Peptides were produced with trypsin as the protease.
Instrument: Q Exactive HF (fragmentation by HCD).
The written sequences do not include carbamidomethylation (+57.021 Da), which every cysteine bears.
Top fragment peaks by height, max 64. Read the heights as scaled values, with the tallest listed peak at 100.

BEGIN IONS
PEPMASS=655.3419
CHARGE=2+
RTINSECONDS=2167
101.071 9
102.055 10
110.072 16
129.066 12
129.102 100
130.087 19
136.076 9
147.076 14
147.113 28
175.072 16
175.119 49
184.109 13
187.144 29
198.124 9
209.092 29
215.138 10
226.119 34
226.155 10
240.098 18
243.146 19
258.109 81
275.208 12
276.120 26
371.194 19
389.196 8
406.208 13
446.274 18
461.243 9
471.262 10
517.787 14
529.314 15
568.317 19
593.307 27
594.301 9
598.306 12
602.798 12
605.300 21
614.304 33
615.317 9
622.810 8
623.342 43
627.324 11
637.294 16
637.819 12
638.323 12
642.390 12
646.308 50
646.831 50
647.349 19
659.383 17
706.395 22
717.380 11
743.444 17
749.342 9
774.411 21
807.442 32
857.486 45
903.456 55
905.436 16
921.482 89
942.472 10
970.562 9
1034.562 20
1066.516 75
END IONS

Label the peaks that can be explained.
ion	m/z
y1 +K	147.113
y2 +K	275.208
y4 +GN	446.274
y5 +M[Oxidation]	593.307
y6 +I	706.395
y7 +T	807.442
y8 +N	921.482
y8(2+)	461.243
y9 +I	1034.562
y9(2+)	517.787
y10(2+) +T	568.317
b2 +SS	175.072
b3 +T	276.120
b7	717.380
y1-18	129.102
y1-17	130.087
y5-64	529.314
y6-64	642.390
y7-64	743.444
y8-64	857.486
b3-18	258.109
b4-18	371.194
a2	147.076
p-64(2+)	623.342
p-17(2+)	646.831

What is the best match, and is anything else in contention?
SSTINTIM[Oxidation]GNKK
Confidence in the match: almost certain

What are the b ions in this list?
b2, b3 and b7.

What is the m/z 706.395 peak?
The identity of the m/z 706.395 peak is y6: the last 6 residues (IMGNKK), charge 1+.

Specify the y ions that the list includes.
y1, y2, y4, y5, y6, y7, y8, y9 and y10.

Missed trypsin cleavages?
n = 1; after K11.